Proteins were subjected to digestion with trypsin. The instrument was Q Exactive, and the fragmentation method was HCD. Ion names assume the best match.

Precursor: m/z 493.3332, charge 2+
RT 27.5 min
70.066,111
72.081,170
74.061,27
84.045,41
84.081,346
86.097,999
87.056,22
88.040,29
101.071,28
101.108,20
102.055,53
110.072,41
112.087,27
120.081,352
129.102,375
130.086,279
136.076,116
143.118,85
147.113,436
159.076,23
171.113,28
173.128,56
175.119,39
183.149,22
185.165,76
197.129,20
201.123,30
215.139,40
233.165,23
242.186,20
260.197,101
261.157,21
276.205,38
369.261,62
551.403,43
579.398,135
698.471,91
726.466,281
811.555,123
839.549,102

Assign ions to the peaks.
147.113 y1
260.197 y2
369.261 b3
579.398 b5
726.466 b6
839.549 b7
129.102 y1-18
130.086 y1-17
242.186 y2-18
185.165 a2
551.403 a5
698.471 a6
811.555 a7
70.066 immonium P
72.081 immonium V
84.081 immonium K-17
86.097 immonium L/I
101.108 immonium K
112.087 immonium R-17
120.081 immonium F

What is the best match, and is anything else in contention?
IVRPIFLK (99%)